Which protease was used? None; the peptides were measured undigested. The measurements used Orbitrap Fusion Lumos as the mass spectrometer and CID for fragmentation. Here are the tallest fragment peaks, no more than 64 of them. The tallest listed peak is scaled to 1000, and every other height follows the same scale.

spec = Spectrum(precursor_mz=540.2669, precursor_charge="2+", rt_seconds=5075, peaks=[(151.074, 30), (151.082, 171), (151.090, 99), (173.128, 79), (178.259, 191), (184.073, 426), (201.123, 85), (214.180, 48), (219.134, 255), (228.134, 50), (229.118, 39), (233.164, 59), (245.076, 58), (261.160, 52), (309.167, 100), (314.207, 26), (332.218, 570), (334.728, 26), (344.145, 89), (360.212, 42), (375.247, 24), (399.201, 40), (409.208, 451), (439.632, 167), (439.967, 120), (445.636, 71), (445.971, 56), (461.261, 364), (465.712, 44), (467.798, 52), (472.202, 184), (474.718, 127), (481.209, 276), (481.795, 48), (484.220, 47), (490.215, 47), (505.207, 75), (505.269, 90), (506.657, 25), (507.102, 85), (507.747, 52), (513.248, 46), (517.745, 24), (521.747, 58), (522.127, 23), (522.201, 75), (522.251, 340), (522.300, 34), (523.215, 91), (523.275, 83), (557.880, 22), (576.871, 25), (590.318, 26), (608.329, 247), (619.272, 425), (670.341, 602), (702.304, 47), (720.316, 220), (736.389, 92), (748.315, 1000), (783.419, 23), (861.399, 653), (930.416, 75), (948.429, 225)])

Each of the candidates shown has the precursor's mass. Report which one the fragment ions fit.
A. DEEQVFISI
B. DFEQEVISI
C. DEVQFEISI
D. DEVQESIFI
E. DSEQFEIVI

C
The counts of b and y ions that match are 6 for A, 5 for B, 12 for C, 6 for D and 1 for E.

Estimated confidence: very high
Explained peaks: 201.123 [y2-H2O] | 219.134 [y2] | 228.134 [int VQ] | 229.118 [int EV] | 245.076 [b2] | 314.207 [y3-H2O] | 332.218 [y3] | 344.145 [b3] | 461.261 [y4] | 472.202 [b4] | 590.318 [y5-H2O] | 608.329 [y5] | 619.272 [b5] | 720.316 [a6] | 736.389 [y6] | 748.315 [b6] | 861.399 [b7] | 930.416 [b8-H2O] | 948.429 [b8]